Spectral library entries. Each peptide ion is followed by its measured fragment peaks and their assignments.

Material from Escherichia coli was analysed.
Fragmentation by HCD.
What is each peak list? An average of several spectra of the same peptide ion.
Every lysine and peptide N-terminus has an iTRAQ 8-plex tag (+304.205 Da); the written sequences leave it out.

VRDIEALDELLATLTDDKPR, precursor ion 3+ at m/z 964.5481
101.072[18]
102.056[28] <imm. E>
110.072[38]
133.044[18]
136.077[42]
139.088[21]
141.094[13]
141.103[23]
143.101[28]
145.101[32]
145.111[16]
147.109[28]
149.118[14]
157.098[19]
159.092[25]
162.095[13]
163.099[20]
163.110[19]
166.103[25]
167.094[19]
171.114[16]
175.120[40] <y1>
197.130[13]
201.184[81]
203.185[20]
205.192[27]
219.195[69]
221.196[20]
223.202[21]
229.119[14]
243.135[13]
259.095[58]
261.102[14]
272.173[15] <y2>
288.204[14]
305.211[33] <cleaved tag>
323.222[27]
352.741[29] <y3^2>
376.246[13]
404.278[17] <b1>
418.297[24]
433.271[16]
451.319[60]
494.792[13] <b6^2>
522.760[56]
579.304[20]
608.849[56] <b8^2>
673.370[100] <b9^2>
681.342[14]
704.473[19] <y3>
729.915[43] <b10^2>
734.417[18]
746.368[17]
762.404[12]
786.459[14] <b11^2>
819.498[13] <y4>
1035.585[26] <y6>
1036.575[14] <y6 M+1>
1071.579[47]
1148.656[15] <y7>
1216.681[18] <b8>
1249.719[23] <y8>
1320.748[33] <y9>
1345.732[21] <b9>
P(correct): 99%

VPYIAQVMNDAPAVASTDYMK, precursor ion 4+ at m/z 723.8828
101.072[16] <imm. Q>
102.056[9]
104.054[21] <imm. M>
110.073[22]
136.077[44] <imm. Y>
139.088[10]
141.094[6]
141.104[21]
143.101[13]
145.101[14]
145.111[10]
147.110[12]
149.118[10]
159.093[10]
163.099[8]
163.112[7]
166.103[13]
169.099[32]
169.135[14]
171.078[7]
175.121[11]
183.151[17]
197.130[16]
200.105[15]
201.185[32]
203.185[10]
205.192[12]
219.195[31]
221.196[8]
223.202[11]
230.079[8]
233.131[9]
240.136[6] <internal APA>
251.171[10]
255.088[19]
257.095[11]
259.095[20]
261.126[9]
268.168[15] <internal PAV>
301.117[8] <internal NDA>
305.212[21] <cleaved tag>
323.223[16]
339.205[8] <internal APAV>
361.120[9] <internal MND>
374.210[6] <internal PYI>
376.287[6] <a1>
389.246[10]
403.279[5]
404.281[100] <b1>
418.297[11]
424.765[8]
440.283[9]
451.319[53] <y1>
573.310[8] <internal PYIAQ>
582.361[21] <y2>
637.386[12]
664.401[38] <b3>
745.426[14] <y3>
777.488[16] <b4>
848.524[9] <b5>
860.452[7] <y4>
976.583[13] <b6>
1048.531[7] <y6>
1119.572[7] <y7>
P(correct): 99%

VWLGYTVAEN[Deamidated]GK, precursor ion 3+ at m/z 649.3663
101.072[12]
102.056[20] <imm. E>
104.054[8]
110.072[51]
129.103[10]
130.066[12]
136.077[100] <imm. Y>
139.087[13]
141.094[11]
141.103[15]
143.101[22]
145.101[25]
145.110[14]
147.109[22]
149.117[15]
153.109[9]
157.098[10]
158.082[8]
159.092[21] <imm. W>
161.111[10]
162.096[8]
163.099[16]
163.112[12]
165.118[12]
166.102[38]
171.114[8]
173.093[14]
173.129[13]
175.120[20]
185.094[9]
188.111[11]
193.098[8]
201.088[10]
201.125[12]
201.184[60]
203.185[18]
205.191[23]
217.135[8]
219.194[59]
221.195[16]
223.202[21]
247.109[9]
249.053[17]
259.095[27]
304.130[22]
305.211[31] <cleaved tag>
323.222[27]
404.281[63] <b1>
418.297[11]
440.280[10]
451.317[49] <y1>
508.340[42] <y2>
512.790[7]
590.363[36] <b2>
623.368[43] <y3>
703.447[30] <b3>
734.401[12] <y4-H2O>
752.411[18] <y4>
760.470[44] <b4>
823.445[19] <y5>
923.526[14] <b5>
1006.569[25] <b6-H2O>
1012.485[8]
1024.577[12] <b6>
P(correct): 99%

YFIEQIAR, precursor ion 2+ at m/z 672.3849
101.072[19] <imm. Q>
102.056[14] <imm. E>
104.054[8]
110.073[57]
136.077[27] <imm. Y>
139.088[17]
141.094[15]
141.104[17]
143.101[28]
145.102[25]
145.111[18]
147.109[25]
149.118[18]
157.098[16]
158.082[8]
158.094[18] <y1-NH3>
159.093[9]
159.105[11]
160.089[8]
161.112[16]
162.096[8]
163.100[16]
163.113[20]
165.119[14]
166.103[29]
169.135[10]
175.120[83] <y1>
197.130[32]
201.185[82]
203.185[21]
205.192[30]
219.195[49]
221.196[13]
223.202[14]
229.133[10] <y2-NH3>
246.158[11] <y2>
255.089[9]
258.111[11]
259.094[15]
304.230[9]
305.212[27] <cleaved tag>
311.142[10]
323.223[26]
371.196[11] <internal IEQ>
418.297[13]
440.283[31] <a1>
451.320[25]
468.278[33] <b1>
487.303[24] <y4>
615.350[19] <b2>
616.346[19] <y5>
728.432[10] <b3>
729.436[22] <y6>
857.480[11] <b4>
876.501[41] <y7>
985.536[12] <b5>
1039.568[100]
1125.591[13]
1195.665[8]
1197.655[11]
1199.678[13]
1200.663[9]
1201.676[15]
1203.677[13]
P(correct): 99%

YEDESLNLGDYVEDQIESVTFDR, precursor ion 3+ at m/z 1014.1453
101.072[19] <imm. Q>
102.056[14] <imm. E>
104.054[10]
110.073[19]
136.077[100] <imm. Y>
139.088[13]
141.104[11]
143.101[16]
145.101[16]
147.109[14]
149.118[11]
159.093[13]
166.103[14]
175.121[72] <y1>
197.130[11]
200.141[14] <internal LN-CO>
201.126[12] <internal SL>
201.185[36]
205.192[13]
217.136[15]
219.195[35]
223.203[13]
226.120[10]
228.136[19] <internal LN>
229.119[12] <internal VE>
235.145[10]
244.095[15] <internal DQ>
255.088[16]
259.095[26]
286.142[10] <internal LGD>
290.148[13] <y2>
305.213[23] <cleaved tag>
323.223[19]
336.122[10] <internal GDY>
437.219[13] <y3>
440.282[19] <a1>
451.319[30]
468.277[22] <b1>
502.286[9]
538.268[41] <y4>
597.323[20] <b2>
634.826[12]
637.337[10] <y5>
712.347[35] <b3>
724.369[33] <y6>
786.393[18]
787.402[22]
789.404[17]
841.392[22] <b4>
853.413[42] <y7>
910.410[18] <b5-H2O>
928.424[30] <b5>
966.502[22] <y8>
1041.511[21] <b6>
1077.530[10] <y9-NH3>
1094.564[21] <y9>
1155.554[37] <b7>
1209.590[22] <y10>
1268.633[12] <b8>
1338.629[37] <y11>
1437.705[14] <y12>
1438.690[13] <y12 M+1>
1441.691[17]
1773.826[10]
P(correct): 99%